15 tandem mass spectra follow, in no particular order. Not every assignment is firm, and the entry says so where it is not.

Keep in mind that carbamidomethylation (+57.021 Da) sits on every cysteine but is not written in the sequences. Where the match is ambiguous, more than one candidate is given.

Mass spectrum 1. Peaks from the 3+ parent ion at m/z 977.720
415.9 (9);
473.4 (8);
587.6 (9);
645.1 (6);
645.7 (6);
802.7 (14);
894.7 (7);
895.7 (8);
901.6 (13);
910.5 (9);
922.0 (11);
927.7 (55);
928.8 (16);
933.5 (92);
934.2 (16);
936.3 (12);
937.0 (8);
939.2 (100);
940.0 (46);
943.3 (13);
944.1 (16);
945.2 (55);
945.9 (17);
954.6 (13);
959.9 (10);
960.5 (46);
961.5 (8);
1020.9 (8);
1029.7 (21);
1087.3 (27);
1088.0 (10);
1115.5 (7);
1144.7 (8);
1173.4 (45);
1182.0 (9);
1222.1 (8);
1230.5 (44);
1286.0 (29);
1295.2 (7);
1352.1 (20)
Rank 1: NNNENGDDATS(ph)DGEEDLDDLRVDEAK isolated at M+1 [0.85] or NNNENGDDAT(ph)SDGEEDLDDLRVDEAK isolated at M+1 [0.05]
Interpreted peaks (best match):
415.9 (9) <?>;
473.4 (8) <y8++>;
587.6 (9) <?>;
645.1 (6) <y11++>;
645.7 (6) <?>;
802.7 (14) <y14++>;
894.7 (7) <y16-H3PO4++>;
895.7 (8) <?>;
901.6 (13) <?>;
910.5 (9) <?>;
922.0 (11) <?>;
927.7 (55) <?>;
928.8 (16) <?>;
933.5 (92) <?>;
934.2 (16) <y16-H2O++>;
936.3 (12) <?>;
937.0 (8) <?>;
939.2 (100) <y25+++>;
940.0 (46) <?>;
943.3 (13) <y16++>;
944.1 (16) <b9 or b18-H3PO4++>;
945.2 (55) <?>;
945.9 (17) <?>;
954.6 (13) <?>;
959.9 (10) <?>;
960.5 (46) <?>;
961.5 (8) <?>;
1020.9 (8) <?>;
1029.7 (21) <y18++>;
1087.3 (27) <y19++>;
1088.0 (10) <?>;
1115.5 (7) <?>;
1144.7 (8) <y20++>;
1173.4 (45) <y10>;
1182.0 (9) <?>;
1222.1 (8) <?>;
1230.5 (44) <?>;
1286.0 (29) <?>;
1295.2 (7) <?>;
1352.1 (20) <?>

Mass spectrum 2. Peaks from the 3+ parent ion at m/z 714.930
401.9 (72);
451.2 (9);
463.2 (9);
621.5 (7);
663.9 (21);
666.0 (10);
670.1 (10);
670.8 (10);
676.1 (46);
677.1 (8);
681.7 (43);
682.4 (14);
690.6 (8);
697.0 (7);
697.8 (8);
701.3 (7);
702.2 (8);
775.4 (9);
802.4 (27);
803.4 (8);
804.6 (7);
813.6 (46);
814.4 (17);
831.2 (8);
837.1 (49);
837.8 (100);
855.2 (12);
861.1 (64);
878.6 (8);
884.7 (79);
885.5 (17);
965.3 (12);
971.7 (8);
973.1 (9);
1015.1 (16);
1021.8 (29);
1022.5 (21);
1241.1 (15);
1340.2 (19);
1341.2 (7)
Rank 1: SPCAPSEGGEDGGAAQAEGGS(ph)GN isolated at M+1 [0.20] or S(ph)PCAPSEGGEDGGAAQAEGGSGN isolated at M+1 [0.10] or SPCAPS(ph)EGGEDGGAAQAEGGSGN isolated at M+1 [0.05] or another sequence or form [0.65]
Interpreted peaks (best match):
401.9 (72) <?>;
451.2 (9) <?>;
463.2 (9) <?>;
621.5 (7) <?>;
663.9 (21) <?>;
666.0 (10) <?>;
670.1 (10) <?>;
670.8 (10) <?>;
676.1 (46) <?>;
677.1 (8) <?>;
681.7 (43) <precursor-H3PO4+++>;
682.4 (14) <?>;
690.6 (8) <?>;
697.0 (7) <?>;
697.8 (8) <?>;
701.3 (7) <y8-H3PO4>;
702.2 (8) <?>;
775.4 (9) <?>;
802.4 (27) <?>;
803.4 (8) <?>;
804.6 (7) <?>;
813.6 (46) <?>;
814.4 (17) <?>;
831.2 (8) <?>;
837.1 (49) <?>;
837.8 (100) <?>;
855.2 (12) <?>;
861.1 (64) <?>;
878.6 (8) <?>;
884.7 (79) <b20-H2O++>;
885.5 (17) <?>;
965.3 (12) <?>;
971.7 (8) <?>;
973.1 (9) <?>;
1015.1 (16) <?>;
1021.8 (29) <?>;
1022.5 (21) <?>;
1241.1 (15) <?>;
1340.2 (19) <?>;
1341.2 (7) <?>

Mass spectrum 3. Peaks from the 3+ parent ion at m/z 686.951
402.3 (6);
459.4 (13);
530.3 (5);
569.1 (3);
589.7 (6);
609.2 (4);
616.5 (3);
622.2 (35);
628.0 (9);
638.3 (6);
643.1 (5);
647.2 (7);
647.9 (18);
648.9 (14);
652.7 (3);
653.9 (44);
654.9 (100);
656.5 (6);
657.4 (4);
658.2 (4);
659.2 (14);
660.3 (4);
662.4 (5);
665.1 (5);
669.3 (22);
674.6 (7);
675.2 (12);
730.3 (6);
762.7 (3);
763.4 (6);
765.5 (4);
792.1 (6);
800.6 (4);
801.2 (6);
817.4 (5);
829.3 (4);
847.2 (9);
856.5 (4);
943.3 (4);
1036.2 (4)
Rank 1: unassigned

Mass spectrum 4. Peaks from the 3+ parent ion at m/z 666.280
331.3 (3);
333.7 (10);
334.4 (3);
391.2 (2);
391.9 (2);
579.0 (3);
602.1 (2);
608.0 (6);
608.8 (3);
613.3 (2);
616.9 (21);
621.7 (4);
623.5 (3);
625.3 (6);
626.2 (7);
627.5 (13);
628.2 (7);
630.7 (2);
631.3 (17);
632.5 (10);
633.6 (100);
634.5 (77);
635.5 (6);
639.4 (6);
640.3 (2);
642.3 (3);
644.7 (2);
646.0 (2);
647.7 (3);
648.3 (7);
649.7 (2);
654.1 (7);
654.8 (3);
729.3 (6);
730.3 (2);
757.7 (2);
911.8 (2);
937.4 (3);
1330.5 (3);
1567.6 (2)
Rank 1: SSSGSRS(ph)PPYEDGYDRR isolated at M+1 [0.25] or SSS(ph)GSRSPPYEDGYDRR isolated at M+1 [0.20] or S(ph)SSGSRSPPYEDGYDRR isolated at M+1 [0.15] or SS(ph)SGSRSPPYEDGYDRR isolated at M+1 [0.15] or another sequence or form [0.25]
Interpreted peaks (best match):
331.3 (3) <y2>;
333.7 (10) <y5++>;
334.4 (3) <?>;
391.2 (2) <?>;
391.9 (2) <?>;
579.0 (3) <y14+++>;
602.1 (2) <?>;
608.0 (6) <?>;
608.8 (3) <?>;
613.3 (2) <?>;
616.9 (21) <b12-H3PO4++>;
621.7 (4) <?>;
623.5 (3) <?>;
625.3 (6) <y10-H2O++>;
626.2 (7) <?>;
627.5 (13) <?>;
628.2 (7) <?>;
630.7 (2) <?>;
631.3 (17) <b7-H3PO4>;
632.5 (10) <?>;
633.6 (100) <precursor-H3PO4+++>;
634.5 (77) <?>;
635.5 (6) <?>;
639.4 (6) <?>;
640.3 (2) <?>;
642.3 (3) <?>;
644.7 (2) <?>;
646.0 (2) <?>;
647.7 (3) <?>;
648.3 (7) <y5-H2O>;
649.7 (2) <?>;
654.1 (7) <?>;
654.8 (3) <?>;
729.3 (6) <b7>;
730.3 (2) <b7 iso1>;
757.7 (2) <?>;
911.8 (2) <?>;
937.4 (3) <?>;
1330.5 (3) <b12>;
1567.6 (2) <b15-H3PO4>

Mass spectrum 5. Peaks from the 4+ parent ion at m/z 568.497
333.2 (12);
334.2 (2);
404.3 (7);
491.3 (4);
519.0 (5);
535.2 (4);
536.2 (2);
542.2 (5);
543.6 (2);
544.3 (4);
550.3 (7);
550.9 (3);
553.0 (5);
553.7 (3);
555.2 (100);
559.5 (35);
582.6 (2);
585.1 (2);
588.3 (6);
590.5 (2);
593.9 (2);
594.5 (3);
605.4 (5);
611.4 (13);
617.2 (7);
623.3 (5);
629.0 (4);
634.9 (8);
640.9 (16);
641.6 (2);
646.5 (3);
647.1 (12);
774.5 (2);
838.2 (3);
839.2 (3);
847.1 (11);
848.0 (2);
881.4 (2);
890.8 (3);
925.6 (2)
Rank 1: QFSHGHSS(ph)PKFEDGASSAGTR isolated at M+1 [0.30] or QFSHGHSSPKFEDGAS(ph)SAGTR isolated at M+1 [0.10] or QFS(ph)HGHSSPKFEDGASSAGTR isolated at M+1 [0.10] or QFSHGHS(ph)SPKFEDGASSAGTR isolated at M+1 [0.05] or another sequence or form [0.45]
Interpreted peaks (best match):
333.2 (12) <y3>;
334.2 (2) <?>;
404.3 (7) <y4>;
491.3 (4) <y5>;
519.0 (5) <?>;
535.2 (4) <?>;
536.2 (2) <?>;
542.2 (5) <?>;
543.6 (2) <?>;
544.3 (4) <?>;
550.3 (7) <?>;
550.9 (3) <?>;
553.0 (5) <?>;
553.7 (3) <?>;
555.2 (100) <?>;
559.5 (35) <?>;
582.6 (2) <?>;
585.1 (2) <?>;
588.3 (6) <?>;
590.5 (2) <?>;
593.9 (2) <?>;
594.5 (3) <?>;
605.4 (5) <?>;
611.4 (13) <?>;
617.2 (7) <?>;
623.3 (5) <?>;
629.0 (4) <?>;
634.9 (8) <?>;
640.9 (16) <b18-H2O+++>;
641.6 (2) <?>;
646.5 (3) <?>;
647.1 (12) <?>;
774.5 (2) <?>;
838.2 (3) <?>;
839.2 (3) <?>;
847.1 (11) <b15++>;
848.0 (2) <?>;
881.4 (2) <?>;
890.8 (3) <?>;
925.6 (2) <?>

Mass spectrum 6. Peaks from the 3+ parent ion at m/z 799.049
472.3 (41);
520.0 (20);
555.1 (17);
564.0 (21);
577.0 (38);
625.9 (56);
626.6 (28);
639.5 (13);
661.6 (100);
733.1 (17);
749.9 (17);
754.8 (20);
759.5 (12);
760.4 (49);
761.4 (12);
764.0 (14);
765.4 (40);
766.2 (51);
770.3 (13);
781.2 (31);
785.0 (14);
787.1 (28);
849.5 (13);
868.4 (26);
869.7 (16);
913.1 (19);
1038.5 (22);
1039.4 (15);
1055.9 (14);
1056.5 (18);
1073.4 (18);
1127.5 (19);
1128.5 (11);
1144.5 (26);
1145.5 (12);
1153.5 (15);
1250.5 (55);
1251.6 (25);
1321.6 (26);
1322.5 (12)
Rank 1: QKN(deam)GTQNTTVAPDGLTQS(ph)PSLR isolated at M+1 [0.65] or QKNGTQN(deam)TTVAPDGLTQS(ph)PSLR isolated at M+1 [0.15] or another sequence or form [0.20]
Interpreted peaks (best match):
472.3 (41) <y4>;
520.0 (20) <y9++>;
555.1 (17) <?>;
564.0 (21) <b11-H2O++>;
577.0 (38) <y11-H3PO4++>;
625.9 (56) <y11++>;
626.6 (28) <?>;
639.5 (13) <?>;
661.6 (100) <y12++>;
733.1 (17) <?>;
749.9 (17) <?>;
754.8 (20) <?>;
759.5 (12) <?>;
760.4 (49) <?>;
761.4 (12) <?>;
764.0 (14) <b15++>;
765.4 (40) <?>;
766.2 (51) <precursor-H3PO4+++>;
770.3 (13) <y7-H3PO4>;
781.2 (31) <?>;
785.0 (14) <?>;
787.1 (28) <?>;
849.5 (13) <?>;
868.4 (26) <y7>;
869.7 (16) <?>;
913.1 (19) <b18-H3PO4++>;
1038.5 (22) <y9>;
1039.4 (15) <y9 iso1>;
1055.9 (14) <?>;
1056.5 (18) <b10-NH3>;
1073.4 (18) <b10>;
1127.5 (19) <b11-NH3>;
1128.5 (11) <b11-NH3 iso1>;
1144.5 (26) <b11>;
1145.5 (12) <b11 iso1>;
1153.5 (15) <y10>;
1250.5 (55) <y11>;
1251.6 (25) <y11 iso1>;
1321.6 (26) <y12>;
1322.5 (12) <y12 iso1>

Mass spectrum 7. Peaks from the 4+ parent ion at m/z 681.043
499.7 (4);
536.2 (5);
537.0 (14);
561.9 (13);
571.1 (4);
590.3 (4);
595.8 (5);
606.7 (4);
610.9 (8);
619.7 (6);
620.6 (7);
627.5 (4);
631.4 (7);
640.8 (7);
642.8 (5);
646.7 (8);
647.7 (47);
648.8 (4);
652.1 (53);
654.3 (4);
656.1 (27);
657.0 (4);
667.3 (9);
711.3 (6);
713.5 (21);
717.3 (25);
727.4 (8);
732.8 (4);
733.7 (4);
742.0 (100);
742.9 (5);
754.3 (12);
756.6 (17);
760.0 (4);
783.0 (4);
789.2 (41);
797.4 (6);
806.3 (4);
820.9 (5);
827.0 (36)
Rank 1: ELLS(ph)ELKSEEGDGTPHSSAS(ph)PFSR isolated at M+1 [0.25] or ELLSELKS(ph)EEGDGTPHSSAS(ph)PFSR isolated at M+1 [0.10] or ELLS(ph)ELKSEEGDGTPHSSASPFS(ph)R isolated at M+1 [0.10] or ELLSELKS(ph)EEGDGTPHSSASPFS(ph)R isolated at M+1 [0.05] or another sequence or form [0.50]
Interpreted peaks (best match):
499.7 (4) <?>;
536.2 (5) <?>;
537.0 (14) <?>;
561.9 (13) <?>;
571.1 (4) <?>;
590.3 (4) <?>;
595.8 (5) <?>;
606.7 (4) <?>;
610.9 (8) <?>;
619.7 (6) <?>;
620.6 (7) <?>;
627.5 (4) <?>;
631.4 (7) <?>;
640.8 (7) <?>;
642.8 (5) <?>;
646.7 (8) <?>;
647.7 (47) <?>;
648.8 (4) <?>;
652.1 (53) <b5>;
654.3 (4) <?>;
656.1 (27) <y12++ or y5-NH3>;
657.0 (4) <?>;
667.3 (9) <b6-H3PO4>;
711.3 (6) <?>;
713.5 (21) <y13++>;
717.3 (25) <?>;
727.4 (8) <?>;
732.8 (4) <?>;
733.7 (4) <?>;
742.0 (100) <y14++>;
742.9 (5) <?>;
754.3 (12) <?>;
756.6 (17) <?>;
760.0 (4) <?>;
783.0 (4) <?>;
789.2 (41) <y21+++>;
797.4 (6) <?>;
806.3 (4) <?>;
820.9 (5) <?>;
827.0 (36) <y22+++>

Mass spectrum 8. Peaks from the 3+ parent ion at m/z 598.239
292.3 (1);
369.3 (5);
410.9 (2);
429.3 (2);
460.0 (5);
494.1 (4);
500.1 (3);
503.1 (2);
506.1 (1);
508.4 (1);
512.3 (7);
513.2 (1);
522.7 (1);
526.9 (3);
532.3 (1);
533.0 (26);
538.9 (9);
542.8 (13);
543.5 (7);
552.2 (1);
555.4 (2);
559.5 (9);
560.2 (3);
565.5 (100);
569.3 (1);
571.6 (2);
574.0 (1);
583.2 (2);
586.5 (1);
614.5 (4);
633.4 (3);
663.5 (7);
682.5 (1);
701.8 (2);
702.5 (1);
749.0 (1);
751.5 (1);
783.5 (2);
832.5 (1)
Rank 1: not identified

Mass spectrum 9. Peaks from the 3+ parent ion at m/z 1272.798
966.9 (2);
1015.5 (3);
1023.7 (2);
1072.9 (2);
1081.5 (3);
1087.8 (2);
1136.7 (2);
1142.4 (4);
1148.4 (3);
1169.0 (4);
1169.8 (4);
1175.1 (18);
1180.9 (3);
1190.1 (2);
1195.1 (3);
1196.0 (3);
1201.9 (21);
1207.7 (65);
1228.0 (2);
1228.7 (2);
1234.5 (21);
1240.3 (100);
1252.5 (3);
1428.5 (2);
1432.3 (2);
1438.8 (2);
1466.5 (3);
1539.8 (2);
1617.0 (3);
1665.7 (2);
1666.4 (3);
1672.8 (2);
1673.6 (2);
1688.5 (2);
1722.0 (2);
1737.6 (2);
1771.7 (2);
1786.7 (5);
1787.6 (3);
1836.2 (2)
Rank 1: NLEEGS(ph)DES(ph)EKS(ph)RSEINDEDEAS(ph)GEEELLEK [0.25] or NLEEGS(ph)DESEKS(ph)RS(ph)EINDEDEAS(ph)GEEELLEK [0.25] or NLEEGS(ph)DES(ph)EKSRS(ph)EINDEDEAS(ph)GEEELLEK [0.20] or NLEEGSDES(ph)EKS(ph)RS(ph)EINDEDEAS(ph)GEEELLEK [0.10] or another sequence or form [0.20]
Interpreted peaks (best match):
966.9 (2) <?>;
1015.5 (3) <y9-H3PO4>;
1023.7 (2) <?>;
1072.9 (2) <b17++>;
1081.5 (3) <b18-H3PO4++>;
1087.8 (2) <?>;
1136.7 (2) <?>;
1142.4 (4) <?>;
1148.4 (3) <?>;
1169.0 (4) <?>;
1169.8 (4) <?>;
1175.1 (18) <b29-H2O+++>;
1180.9 (3) <?>;
1190.1 (2) <?>;
1195.1 (3) <b19++>;
1196.0 (3) <?>;
1201.9 (21) <?>;
1207.7 (65) <?>;
1228.0 (2) <?>;
1228.7 (2) <?>;
1234.5 (21) <?>;
1240.3 (100) <precursor-H3PO4+++>;
1252.5 (3) <b20++>;
1428.5 (2) <y12>;
1432.3 (2) <?>;
1438.8 (2) <?>;
1466.5 (3) <?>;
1539.8 (2) <?>;
1617.0 (3) <y27-H3PO4++>;
1665.7 (2) <?>;
1666.4 (3) <?>;
1672.8 (2) <y14>;
1673.6 (2) <?>;
1688.5 (2) <?>;
1722.0 (2) <?>;
1737.6 (2) <?>;
1771.7 (2) <?>;
1786.7 (5) <?>;
1787.6 (3) <?>;
1836.2 (2) <?>

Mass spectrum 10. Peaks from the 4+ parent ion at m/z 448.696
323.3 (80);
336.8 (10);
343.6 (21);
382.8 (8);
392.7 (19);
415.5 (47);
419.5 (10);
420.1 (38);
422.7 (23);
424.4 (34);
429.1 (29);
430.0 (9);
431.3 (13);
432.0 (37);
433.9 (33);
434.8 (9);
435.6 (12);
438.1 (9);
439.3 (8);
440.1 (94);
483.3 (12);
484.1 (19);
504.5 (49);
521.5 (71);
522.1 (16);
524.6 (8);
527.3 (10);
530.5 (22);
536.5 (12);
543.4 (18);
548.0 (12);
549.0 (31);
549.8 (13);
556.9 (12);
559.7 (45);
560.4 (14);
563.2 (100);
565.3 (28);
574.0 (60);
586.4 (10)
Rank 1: NDLHHS(ph)PQHPNTADK isolated at M+1 [0.75] or another sequence or form [0.25]
Interpreted peaks:
323.3 (80) <?>;
336.8 (10) <?>;
343.6 (21) <?>;
382.8 (8) <?>;
392.7 (19) <?>;
415.5 (47) <?>;
419.5 (10) <?>;
420.1 (38) <?>;
422.7 (23) <?>;
424.4 (34) <precursor-H3PO4++++>;
429.1 (29) <?>;
430.0 (9) <?>;
431.3 (13) <?>;
432.0 (37) <?>;
433.9 (33) <?>;
434.8 (9) <?>;
435.6 (12) <?>;
438.1 (9) <?>;
439.3 (8) <?>;
440.1 (94) <?>;
483.3 (12) <?>;
484.1 (19) <?>;
504.5 (49) <y9++>;
521.5 (71) <y13+++>;
522.1 (16) <?>;
524.6 (8) <b9-H3PO4++>;
527.3 (10) <?>;
530.5 (22) <?>;
536.5 (12) <?>;
543.4 (18) <?>;
548.0 (12) <?>;
549.0 (31) <?>;
549.8 (13) <?>;
556.9 (12) <?>;
559.7 (45) <y14+++>;
560.4 (14) <?>;
563.2 (100) <?>;
565.3 (28) <?>;
574.0 (60) <b9++>;
586.4 (10) <?>

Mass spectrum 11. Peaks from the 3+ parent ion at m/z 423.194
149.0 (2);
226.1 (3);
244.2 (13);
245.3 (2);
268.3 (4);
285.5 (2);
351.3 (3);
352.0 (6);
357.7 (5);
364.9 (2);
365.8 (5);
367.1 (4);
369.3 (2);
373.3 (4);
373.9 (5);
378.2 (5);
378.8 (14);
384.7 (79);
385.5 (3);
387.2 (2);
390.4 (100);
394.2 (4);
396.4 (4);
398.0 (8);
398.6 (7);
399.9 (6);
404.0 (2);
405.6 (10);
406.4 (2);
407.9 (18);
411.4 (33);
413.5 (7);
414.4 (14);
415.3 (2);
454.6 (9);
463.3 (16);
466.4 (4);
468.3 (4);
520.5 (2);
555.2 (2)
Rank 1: KRLS(ph)FSGS(ph)PK isolated at M+1 [0.70] or KRLSFS(ph)GS(ph)PK isolated at M+1 [0.25]
Interpreted peaks (best match):
149.0 (2) <?>;
226.1 (3) <?>;
244.2 (13) <y2>;
245.3 (2) <?>;
268.3 (4) <b2-NH3>;
285.5 (2) <b2>;
351.3 (3) <b6-H3PO4++>;
352.0 (6) <?>;
357.7 (5) <?>;
364.9 (2) <?>;
365.8 (5) <?>;
367.1 (4) <?>;
369.3 (2) <?>;
373.3 (4) <?>;
373.9 (5) <?>;
378.2 (5) <?>;
378.8 (14) <?>;
384.7 (79) <?>;
385.5 (3) <?>;
387.2 (2) <?>;
390.4 (100) <precursor-H3PO4+++>;
394.2 (4) <?>;
396.4 (4) <?>;
398.0 (8) <?>;
398.6 (7) <?>;
399.9 (6) <?>;
404.0 (2) <?>;
405.6 (10) <?>;
406.4 (2) <?>;
407.9 (18) <?>;
411.4 (33) <y3>;
413.5 (7) <?>;
414.4 (14) <?>;
415.3 (2) <?>;
454.6 (9) <?>;
463.3 (16) <b8-H3PO4++>;
466.4 (4) <?>;
468.3 (4) <y4>;
520.5 (2) <?>;
555.2 (2) <?>

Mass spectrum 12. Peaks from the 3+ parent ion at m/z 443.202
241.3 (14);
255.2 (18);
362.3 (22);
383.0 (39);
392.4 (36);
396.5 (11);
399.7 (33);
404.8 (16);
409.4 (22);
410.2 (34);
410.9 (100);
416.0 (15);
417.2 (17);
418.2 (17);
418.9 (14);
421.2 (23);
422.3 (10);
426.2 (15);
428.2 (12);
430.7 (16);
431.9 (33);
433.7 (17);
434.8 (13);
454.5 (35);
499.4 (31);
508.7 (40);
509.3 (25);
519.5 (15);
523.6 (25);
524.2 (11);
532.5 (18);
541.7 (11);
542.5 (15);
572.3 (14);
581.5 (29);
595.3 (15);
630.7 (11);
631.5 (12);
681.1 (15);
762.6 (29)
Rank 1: EINT(ph)GHVFAMK isolated at M+1 [0.45] or another sequence or form [0.55]
Interpreted peaks:
241.3 (14) <?>;
255.2 (18) <?>;
362.3 (22) <?>;
383.0 (39) <?>;
392.4 (36) <?>;
396.5 (11) <?>;
399.7 (33) <?>;
404.8 (16) <?>;
409.4 (22) <?>;
410.2 (34) <precursor-H3PO4+++>;
410.9 (100) <?>;
416.0 (15) <?>;
417.2 (17) <?>;
418.2 (17) <?>;
418.9 (14) <?>;
421.2 (23) <?>;
422.3 (10) <?>;
426.2 (15) <?>;
428.2 (12) <?>;
430.7 (16) <?>;
431.9 (33) <?>;
433.7 (17) <?>;
434.8 (13) <?>;
454.5 (35) <?>;
499.4 (31) <?>;
508.7 (40) <?>;
509.3 (25) <?>;
519.5 (15) <?>;
523.6 (25) <?>;
524.2 (11) <?>;
532.5 (18) <?>;
541.7 (11) <?>;
542.5 (15) <?>;
572.3 (14) <?>;
581.5 (29) <?>;
595.3 (15) <y5 or b5>;
630.7 (11) <?>;
631.5 (12) <?>;
681.1 (15) <?>;
762.6 (29) <?>

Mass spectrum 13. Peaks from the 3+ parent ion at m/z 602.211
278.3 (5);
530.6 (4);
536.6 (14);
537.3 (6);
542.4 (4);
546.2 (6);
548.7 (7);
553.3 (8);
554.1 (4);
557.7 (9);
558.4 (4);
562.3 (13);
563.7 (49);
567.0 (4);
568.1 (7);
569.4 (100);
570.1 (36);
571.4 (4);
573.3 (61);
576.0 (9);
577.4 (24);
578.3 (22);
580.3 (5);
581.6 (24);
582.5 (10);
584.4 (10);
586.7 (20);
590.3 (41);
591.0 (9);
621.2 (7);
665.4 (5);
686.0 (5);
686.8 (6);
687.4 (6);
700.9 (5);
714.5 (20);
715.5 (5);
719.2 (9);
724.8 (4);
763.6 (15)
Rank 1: unknown

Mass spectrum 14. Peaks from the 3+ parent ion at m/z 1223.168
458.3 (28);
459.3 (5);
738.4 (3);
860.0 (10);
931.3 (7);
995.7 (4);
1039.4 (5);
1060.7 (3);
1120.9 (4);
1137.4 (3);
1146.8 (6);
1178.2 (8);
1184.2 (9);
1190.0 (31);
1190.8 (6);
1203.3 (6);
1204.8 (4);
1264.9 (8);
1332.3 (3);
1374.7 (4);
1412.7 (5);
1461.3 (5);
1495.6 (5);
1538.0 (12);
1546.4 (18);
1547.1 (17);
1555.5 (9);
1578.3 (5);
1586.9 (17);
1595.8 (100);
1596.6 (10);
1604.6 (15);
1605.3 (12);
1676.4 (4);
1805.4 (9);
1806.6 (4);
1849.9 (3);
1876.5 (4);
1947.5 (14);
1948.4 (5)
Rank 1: WS(ph)PLDESELS(ph)QDEEAADQTGQEEDASTVPLTK isolated at M+2 [0.70] or WSPLDES(ph)ELS(ph)QDEEAADQTGQEEDASTVPLTK isolated at M+2 [0.15] or another sequence or form [0.15]
Interpreted peaks (best match):
458.3 (28) <y4>;
459.3 (5) <y4 iso1>;
738.4 (3) <y14++>;
860.0 (10) <y16++>;
931.3 (7) <y9>;
995.7 (4) <y19++>;
1039.4 (5) <b9-H3PO4>;
1060.7 (3) <?>;
1120.9 (4) <?>;
1137.4 (3) <?>;
1146.8 (6) <b19++>;
1178.2 (8) <?>;
1184.2 (9) <?>;
1190.0 (31) <precursor-H3PO4+++>;
1190.8 (6) <?>;
1203.3 (6) <?>;
1204.8 (4) <?>;
1264.9 (8) <y23++>;
1332.3 (3) <?>;
1374.7 (4) <y13>;
1412.7 (5) <?>;
1461.3 (5) <?>;
1495.6 (5) <b26-H2O++>;
1538.0 (12) <?>;
1546.4 (18) <b27-H2O++ or b27-NH3++>;
1547.1 (17) <?>;
1555.5 (9) <b28-H3PO4++ or b27++>;
1578.3 (5) <b13-H3PO4>;
1586.9 (17) <?>;
1595.8 (100) <b28-H2O++>;
1596.6 (10) <?>;
1604.6 (15) <b28++>;
1605.3 (12) <?>;
1676.4 (4) <b13>;
1805.4 (9) <b14>;
1806.6 (4) <b14 iso1>;
1849.9 (3) <?>;
1876.5 (4) <b15>;
1947.5 (14) <b16>;
1948.4 (5) <b16 iso1>

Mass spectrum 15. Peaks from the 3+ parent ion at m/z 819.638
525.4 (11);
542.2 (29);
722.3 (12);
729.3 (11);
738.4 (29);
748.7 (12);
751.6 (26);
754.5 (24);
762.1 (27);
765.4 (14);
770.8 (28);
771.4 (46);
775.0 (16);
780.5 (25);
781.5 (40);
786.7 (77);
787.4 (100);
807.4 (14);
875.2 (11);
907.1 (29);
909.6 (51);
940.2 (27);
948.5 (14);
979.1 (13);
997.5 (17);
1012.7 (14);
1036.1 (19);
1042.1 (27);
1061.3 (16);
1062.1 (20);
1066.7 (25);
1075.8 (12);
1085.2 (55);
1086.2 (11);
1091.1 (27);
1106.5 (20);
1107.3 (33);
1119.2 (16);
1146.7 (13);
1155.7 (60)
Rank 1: GYDGADS(ph)PIRES(ph)PSRS(ph)PPAEE [0.70] or GYDGADS(ph)PIRES(ph)PS(ph)RSPPAEE [0.10] or GYDGADS(ph)PIRESPS(ph)RS(ph)PPAEE [0.05] or GYDGADS(ph)PLRESPS(ph)RS(ph)PPAEE [0.05]
Interpreted peaks (best match):
525.4 (11) <y9++>;
542.2 (29) <y5>;
722.3 (12) <?>;
729.3 (11) <?>;
738.4 (29) <?>;
748.7 (12) <?>;
751.6 (26) <y12++>;
754.5 (24) <?>;
762.1 (27) <?>;
765.4 (14) <?>;
770.8 (28) <?>;
771.4 (46) <?>;
775.0 (16) <?>;
780.5 (25) <?>;
781.5 (40) <?>;
786.7 (77) <?>;
787.4 (100) <precursor-H3PO4+++>;
807.4 (14) <?>;
875.2 (11) <b15++>;
907.1 (29) <?>;
909.6 (51) <b16-H3PO4++>;
940.2 (27) <y15++>;
948.5 (14) <y16-H3PO4++>;
979.1 (13) <?>;
997.5 (17) <y16++>;
1012.7 (14) <?>;
1036.1 (19) <?>;
1042.1 (27) <b19-H3PO4++>;
1061.3 (16) <y18++>;
1062.1 (20) <?>;
1066.7 (25) <?>;
1075.8 (12) <?>;
1085.2 (55) <?>;
1086.2 (11) <?>;
1091.1 (27) <b19++>;
1106.5 (20) <b20-H3PO4++>;
1107.3 (33) <?>;
1119.2 (16) <y19++>;
1146.7 (13) <?>;
1155.7 (60) <b20++>

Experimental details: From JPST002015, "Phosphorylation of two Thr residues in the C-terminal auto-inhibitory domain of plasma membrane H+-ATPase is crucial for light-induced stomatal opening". The sample under study is from Arabidopsis thaliana. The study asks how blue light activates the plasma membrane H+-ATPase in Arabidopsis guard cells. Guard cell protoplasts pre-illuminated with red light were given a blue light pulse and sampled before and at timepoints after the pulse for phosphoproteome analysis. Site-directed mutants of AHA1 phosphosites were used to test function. Guard cell protoplasts stopped with TCA; urea lysis, reduction/alkylation, Lys-C/trypsin digestion, phosphopeptide enrichment by HAMMOC (lactic acid-modified titania); nanoLC-MS/MS on C18, LTQ-Orbitrap, DDA top-10. Protease: trypsin. Instrument used: LTQ Orbitrap. Low-resolution MS/MS; allow 0.5 m/z on fragment masses.